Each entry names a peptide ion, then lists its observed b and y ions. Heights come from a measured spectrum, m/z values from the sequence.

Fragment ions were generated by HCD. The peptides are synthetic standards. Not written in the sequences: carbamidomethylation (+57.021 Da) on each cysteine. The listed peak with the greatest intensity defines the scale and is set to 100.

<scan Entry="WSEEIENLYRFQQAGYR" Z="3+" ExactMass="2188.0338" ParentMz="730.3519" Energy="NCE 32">
<peaks>
  <Peak mz="1001.9845" intensity="100" label="y16++"/>
  <Peak mz="958.4685" intensity="76" label="y15++"/>
  <Peak mz="893.9472" intensity="42" label="y14++"/>
  <Peak mz="869.4265" intensity="12" label="y7"/>
  <Peak mz="829.4259" intensity="57" label="y13++"/>
  <Peak mz="772.8839" intensity="70" label="y12++"/>
  <Peak mz="722.3580" intensity="5" label="y6"/>
  <Peak mz="708.3625" intensity="46" label="y11++"/>
  <Peak mz="651.3411" intensity="15" label="y10++"/>
  <Peak mz="594.7991" intensity="14" label="y9++"/>
  <Peak mz="594.2994" intensity="7" label="y5"/>
  <Peak mz="532.2038" intensity="3" label="b4"/>
  <Peak mz="513.2674" intensity="10" label="y8++"/>
  <Peak mz="466.2408" intensity="7" label="y4"/>
  <Peak mz="395.2037" intensity="3" label="y3"/>
  <Peak mz="274.1186" intensity="8" label="b2"/>
  <Peak mz="175.1190" intensity="24" label="y1"/>
</peaks>
</scan>

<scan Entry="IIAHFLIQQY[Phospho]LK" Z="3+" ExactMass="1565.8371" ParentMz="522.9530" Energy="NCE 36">
<peaks>
  <Peak mz="1132.5802" intensity="25" label="y8"/>
  <Peak mz="985.5118" intensity="20" label="y7"/>
  <Peak mz="872.4277" intensity="25" label="y6"/>
  <Peak mz="808.5080" intensity="14" label="b7"/>
  <Peak mz="759.3437" intensity="3" label="y5"/>
  <Peak mz="727.3838" intensity="5" label="y11++"/>
  <Peak mz="695.4239" intensity="75" label="b6"/>
  <Peak mz="670.8417" intensity="6" label="y10++"/>
  <Peak mz="635.3232" intensity="16" label="y9++"/>
  <Peak mz="631.2851" intensity="31" label="y4"/>
  <Peak mz="582.3398" intensity="100" label="b5"/>
  <Peak mz="503.2265" intensity="55" label="y3"/>
  <Peak mz="435.2714" intensity="32" label="b4"/>
  <Peak mz="348.2156" intensity="1" label="b6++"/>
  <Peak mz="298.2125" intensity="1" label="b3"/>
  <Peak mz="291.6736" intensity="5" label="b5++"/>
  <Peak mz="260.1969" intensity="21" label="y2"/>
  <Peak mz="227.1754" intensity="10" label="b2"/>
  <Peak mz="147.1128" intensity="23" label="y1"/>
</peaks>
</scan>

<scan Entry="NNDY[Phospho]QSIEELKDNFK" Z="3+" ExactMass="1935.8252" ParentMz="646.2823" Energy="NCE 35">
<peaks>
  <Peak mz="1222.6313" intensity="13" label="y10"/>
  <Peak mz="1135.5994" intensity="13" label="y9"/>
  <Peak mz="1022.5153" intensity="100" label="y8"/>
  <Peak mz="893.4727" intensity="35" label="y7"/>
  <Peak mz="764.4301" intensity="53" label="y6"/>
  <Peak mz="651.3461" intensity="54" label="y5"/>
  <Peak mz="611.8193" intensity="40" label="y10++"/>
  <Peak mz="568.3033" intensity="10" label="y9++"/>
  <Peak mz="523.2511" intensity="56" label="y4"/>
  <Peak mz="511.7613" intensity="13" label="y8++"/>
  <Peak mz="408.2242" intensity="33" label="y3"/>
  <Peak mz="382.7187" intensity="18" label="y6++"/>
  <Peak mz="294.1812" intensity="33" label="y2"/>
  <Peak mz="229.0931" intensity="11" label="b2"/>
  <Peak mz="147.1128" intensity="57" label="y1"/>
</peaks>
</scan>

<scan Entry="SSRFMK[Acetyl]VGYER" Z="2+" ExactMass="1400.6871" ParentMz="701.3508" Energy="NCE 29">
<peaks>
  <Peak mz="1227.5826" intensity="74" label="b10"/>
  <Peak mz="1098.5400" intensity="21" label="b9"/>
  <Peak mz="1071.5292" intensity="70" label="y8"/>
  <Peak mz="935.4767" intensity="30" label="b8"/>
  <Peak mz="924.4608" intensity="42" label="y7"/>
  <Peak mz="878.4553" intensity="42" label="b7"/>
  <Peak mz="793.4203" intensity="42" label="y6"/>
  <Peak mz="779.3868" intensity="24" label="b6"/>
  <Peak mz="657.8348" intensity="6" label="y10++"/>
  <Peak mz="623.3148" intensity="39" label="y5"/>
  <Peak mz="614.3188" intensity="11" label="y9++"/>
  <Peak mz="609.2814" intensity="7" label="b5"/>
  <Peak mz="536.2682" intensity="11" label="y8++"/>
  <Peak mz="524.2463" intensity="54" label="y4"/>
  <Peak mz="478.2408" intensity="3" label="b4"/>
  <Peak mz="467.2249" intensity="5" label="y3"/>
  <Peak mz="390.1971" intensity="5" label="b6++"/>
  <Peak mz="331.1725" intensity="35" label="b3"/>
  <Peak mz="304.1616" intensity="7" label="y2"/>
  <Peak mz="175.1190" intensity="100" label="y1"/>
  <Peak mz="175.0713" intensity="7" label="b2"/>
</peaks>
</scan>

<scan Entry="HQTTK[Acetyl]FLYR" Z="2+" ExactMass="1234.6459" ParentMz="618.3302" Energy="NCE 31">
<peaks>
  <Peak mz="1098.5942" intensity="58" label="y8"/>
  <Peak mz="970.5356" intensity="100" label="y7"/>
  <Peak mz="898.4781" intensity="4" label="b7"/>
  <Peak mz="869.4880" intensity="22" label="y6"/>
  <Peak mz="785.3940" intensity="3" label="b6"/>
  <Peak mz="768.4403" intensity="10" label="y5"/>
  <Peak mz="638.3256" intensity="2" label="b5"/>
  <Peak mz="598.3348" intensity="15" label="y4"/>
  <Peak mz="549.8007" intensity="2" label="y8++"/>
  <Peak mz="451.2664" intensity="7" label="y3"/>
  <Peak mz="367.1725" intensity="5" label="b3"/>
  <Peak mz="338.1823" intensity="7" label="y2"/>
  <Peak mz="266.1248" intensity="45" label="b2"/>
  <Peak mz="175.1190" intensity="13" label="y1"/>
</peaks>
</scan>

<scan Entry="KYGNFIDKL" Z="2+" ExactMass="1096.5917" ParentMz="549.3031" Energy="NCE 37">
<peaks>
  <Peak mz="969.5040" intensity="40" label="y8"/>
  <Peak mz="966.5043" intensity="13" label="b8"/>
  <Peak mz="838.4094" intensity="73" label="b7"/>
  <Peak mz="806.4407" intensity="53" label="y7"/>
  <Peak mz="749.4192" intensity="13" label="y6"/>
  <Peak mz="723.3824" intensity="27" label="b6"/>
  <Peak mz="635.3763" intensity="13" label="y5"/>
  <Peak mz="610.2984" intensity="67" label="b5"/>
  <Peak mz="488.3079" intensity="27" label="y4"/>
  <Peak mz="463.2299" intensity="27" label="b4"/>
  <Peak mz="375.2238" intensity="80" label="y3"/>
  <Peak mz="349.1870" intensity="13" label="b3"/>
  <Peak mz="292.1656" intensity="27" label="b2"/>
  <Peak mz="260.1969" intensity="100" label="y2"/>
  <Peak mz="132.1019" intensity="27" label="y1"/>
</peaks>
</scan>

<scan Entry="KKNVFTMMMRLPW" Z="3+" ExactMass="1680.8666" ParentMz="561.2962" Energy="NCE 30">
<peaks>
  <Peak mz="1065.5043" intensity="17" label="y8"/>
  <Peak mz="980.5056" intensity="2" label="b8"/>
  <Peak mz="964.4565" intensity="35" label="y7"/>
  <Peak mz="849.4651" intensity="14" label="b7"/>
  <Peak mz="833.4161" intensity="100" label="y6"/>
  <Peak mz="777.3931" intensity="2" label="y12++"/>
  <Peak mz="739.3956" intensity="7" label="b12++"/>
  <Peak mz="718.4246" intensity="17" label="b6"/>
  <Peak mz="702.3755" intensity="94" label="y5"/>
  <Peak mz="690.8693" intensity="37" label="b11++"/>
  <Peak mz="634.3272" intensity="32" label="b10++"/>
  <Peak mz="617.3770" intensity="13" label="b5"/>
  <Peak mz="571.3351" intensity="27" label="y4"/>
  <Peak mz="490.7564" intensity="2" label="b8++"/>
  <Peak mz="482.7319" intensity="4" label="y7++"/>
  <Peak mz="470.3085" intensity="9" label="b4"/>
  <Peak mz="425.2362" intensity="9" label="b7++"/>
  <Peak mz="417.2117" intensity="12" label="y6++"/>
  <Peak mz="415.2340" intensity="6" label="y3"/>
  <Peak mz="359.7159" intensity="6" label="b6++"/>
  <Peak mz="309.1921" intensity="4" label="b5++"/>
  <Peak mz="302.1499" intensity="56" label="y2"/>
  <Peak mz="257.1972" intensity="6" label="b2"/>
  <Peak mz="205.0972" intensity="34" label="y1"/>
  <Peak mz="186.1237" intensity="5" label="b3++"/>
  <Peak mz="129.1022" intensity="14" label="b2++"/>
</peaks>
</scan>

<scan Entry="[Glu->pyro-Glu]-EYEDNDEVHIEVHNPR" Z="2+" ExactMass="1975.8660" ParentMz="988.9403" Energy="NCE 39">
<peaks>
  <Peak mz="1355.5386" intensity="11" label="b11"/>
  <Peak mz="1344.6655" intensity="10" label="y11"/>
  <Peak mz="1229.6385" intensity="13" label="y10"/>
  <Peak mz="1113.4120" intensity="10" label="b9"/>
  <Peak mz="1100.5959" intensity="17" label="y9"/>
  <Peak mz="1001.5275" intensity="80" label="y8"/>
  <Peak mz="877.2846" intensity="10" label="b7"/>
  <Peak mz="864.4686" intensity="86" label="y7"/>
  <Peak mz="751.3846" intensity="100" label="y6"/>
  <Peak mz="748.2421" intensity="28" label="b6"/>
  <Peak mz="622.3420" intensity="51" label="y5"/>
  <Peak mz="523.2736" intensity="47" label="y4"/>
  <Peak mz="501.2674" intensity="22" label="y8++"/>
  <Peak mz="404.1452" intensity="26" label="b3"/>
  <Peak mz="386.2146" intensity="28" label="y3"/>
  <Peak mz="275.1026" intensity="27" label="b2"/>
  <Peak mz="272.1717" intensity="56" label="y2"/>
  <Peak mz="175.1190" intensity="35" label="y1"/>
</peaks>
</scan>

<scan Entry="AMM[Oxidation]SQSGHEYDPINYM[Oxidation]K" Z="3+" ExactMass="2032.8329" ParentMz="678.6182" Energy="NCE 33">
<peaks>
  <Peak mz="1469.6366" intensity="3" label="y12"/>
  <Peak mz="1382.6045" intensity="3" label="y11"/>
  <Peak mz="1325.5830" intensity="3" label="y10"/>
  <Peak mz="1253.4562" intensity="8" label="b11"/>
  <Peak mz="1188.5242" intensity="13" label="y9"/>
  <Peak mz="1059.4816" intensity="20" label="y8"/>
  <Peak mz="981.9052" intensity="3" label="y16++"/>
  <Peak mz="916.3849" intensity="52" label="y15++"/>
  <Peak mz="896.4182" intensity="20" label="y7"/>
  <Peak mz="842.8672" intensity="57" label="y14++"/>
  <Peak mz="789.3216" intensity="8" label="b14++"/>
  <Peak mz="781.3913" intensity="100" label="y6"/>
  <Peak mz="735.3219" intensity="25" label="y12++"/>
  <Peak mz="691.8059" intensity="8" label="y11++"/>
  <Peak mz="684.3385" intensity="8" label="y5"/>
  <Peak mz="663.2952" intensity="11" label="y10++"/>
  <Peak mz="627.2317" intensity="8" label="b11++"/>
  <Peak mz="571.2545" intensity="54" label="y4"/>
  <Peak mz="457.2115" intensity="30" label="y3"/>
  <Peak mz="448.7128" intensity="3" label="y7++"/>
  <Peak mz="437.1523" intensity="3" label="b4"/>
  <Peak mz="391.1993" intensity="26" label="y6++"/>
  <Peak mz="350.1203" intensity="21" label="b3"/>
  <Peak mz="294.1482" intensity="41" label="y2"/>
  <Peak mz="203.0849" intensity="67" label="b2"/>
  <Peak mz="147.1128" intensity="25" label="y1"/>
</peaks>
</scan>

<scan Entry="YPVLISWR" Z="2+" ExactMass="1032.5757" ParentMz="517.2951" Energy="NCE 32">
<peaks>
  <Peak mz="870.5196" intensity="26" label="y7"/>
  <Peak mz="773.4669" intensity="70" label="y6"/>
  <Peak mz="674.3984" intensity="100" label="y5"/>
  <Peak mz="561.3143" intensity="46" label="y4"/>
  <Peak mz="473.2758" intensity="5" label="b4"/>
  <Peak mz="448.2303" intensity="24" label="y3"/>
  <Peak mz="435.7634" intensity="56" label="y7++"/>
  <Peak mz="361.1983" intensity="5" label="y2"/>
  <Peak mz="360.1918" intensity="9" label="b3"/>
  <Peak mz="261.1234" intensity="25" label="b2"/>
  <Peak mz="175.1190" intensity="7" label="y1"/>
</peaks>
</scan>

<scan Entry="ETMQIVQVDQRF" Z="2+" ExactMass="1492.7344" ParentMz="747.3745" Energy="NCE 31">
<peaks>
  <Peak mz="1263.6514" intensity="6" label="y10"/>
  <Peak mz="1132.6110" intensity="18" label="y9"/>
  <Peak mz="1004.5524" intensity="44" label="y8"/>
  <Peak mz="891.4683" intensity="100" label="y7"/>
  <Peak mz="792.3999" intensity="64" label="y6"/>
  <Peak mz="702.3491" intensity="4" label="b6"/>
  <Peak mz="664.3413" intensity="23" label="y5"/>
  <Peak mz="603.2807" intensity="11" label="b5"/>
  <Peak mz="565.2729" intensity="27" label="y4"/>
  <Peak mz="490.1966" intensity="20" label="b4"/>
  <Peak mz="450.2459" intensity="54" label="y3"/>
  <Peak mz="362.1380" intensity="5" label="b3"/>
  <Peak mz="322.1874" intensity="7" label="y2"/>
  <Peak mz="231.0975" intensity="12" label="b2"/>
</peaks>
</scan>

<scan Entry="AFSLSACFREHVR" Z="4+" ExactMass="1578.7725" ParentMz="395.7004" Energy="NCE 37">
<peaks>
  <Peak mz="681.3408" intensity="7" label="y11++"/>
  <Peak mz="637.8248" intensity="8" label="y10++"/>
  <Peak mz="581.2827" intensity="100" label="y9++"/>
  <Peak mz="540.2889" intensity="16" label="y4"/>
  <Peak mz="537.7667" intensity="22" label="y8++"/>
  <Peak mz="502.2482" intensity="16" label="y7++"/>
  <Peak mz="422.2328" intensity="10" label="y6++"/>
  <Peak mz="411.2463" intensity="19" label="y3"/>
  <Peak mz="348.6986" intensity="2" label="y5++"/>
  <Peak mz="306.1448" intensity="2" label="b3"/>
  <Peak mz="274.1874" intensity="9" label="y2"/>
  <Peak mz="219.1128" intensity="11" label="b2"/>
  <Peak mz="175.1190" intensity="54" label="y1"/>
</peaks>
</scan>